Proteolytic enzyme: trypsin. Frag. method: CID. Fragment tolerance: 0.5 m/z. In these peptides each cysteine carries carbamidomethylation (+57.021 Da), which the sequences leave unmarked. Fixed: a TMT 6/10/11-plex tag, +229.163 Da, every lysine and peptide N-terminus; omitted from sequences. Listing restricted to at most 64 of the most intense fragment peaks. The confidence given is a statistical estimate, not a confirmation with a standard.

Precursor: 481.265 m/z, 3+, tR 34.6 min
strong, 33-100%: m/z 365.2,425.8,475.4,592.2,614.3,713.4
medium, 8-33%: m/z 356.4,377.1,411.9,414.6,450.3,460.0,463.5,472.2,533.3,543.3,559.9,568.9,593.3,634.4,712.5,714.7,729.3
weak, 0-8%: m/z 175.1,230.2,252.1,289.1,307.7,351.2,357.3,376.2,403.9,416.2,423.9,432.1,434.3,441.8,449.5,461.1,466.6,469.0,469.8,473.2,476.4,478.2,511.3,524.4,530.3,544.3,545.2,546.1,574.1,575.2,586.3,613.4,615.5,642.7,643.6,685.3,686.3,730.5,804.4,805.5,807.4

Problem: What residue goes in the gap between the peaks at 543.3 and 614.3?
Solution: For a gap of 71.0, the match is alanine (A), with residue mass 71.0.

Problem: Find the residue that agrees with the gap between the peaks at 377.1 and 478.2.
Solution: gap=101.1; residue=threonine (T); residue mass=101.0

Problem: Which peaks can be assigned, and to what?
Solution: 175.1 = y1+, 377.1 = y3+, 478.2 = y4+, 592.2 = y5+, 729.3 = y6+, 365.2 = y6++, 414.6 = y7++, 450.3 = y8++, 543.3 = b3+, 614.3 = b4+, 713.4 = b5+, 425.8 = b6++, 533.3 = b8++, 568.9 = b9++, 634.4 = b10++, 289.1 = y2-NH3+, 356.4 = y6-H2O++, 559.9 = b9-H2O++, 475.4 = prec-H2O+++, 544.3 = b3+ M+1, 593.3 = y5+ M+1, 615.5 = b4+ M+1, 730.5 = y6+ M+1

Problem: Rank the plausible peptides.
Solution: AIEAVHNTAMR
P(correct): 99%

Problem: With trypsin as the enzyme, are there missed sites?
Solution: Zero.

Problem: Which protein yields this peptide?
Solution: NCK-interacting protein with SH3 domain (NCKIPSD, Q9NZQ3, Homo sapiens), residues 70 to 80; number of other genes with the same peptide: 1.

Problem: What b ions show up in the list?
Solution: b3, b4, b5, b6, b8, b9 and b10.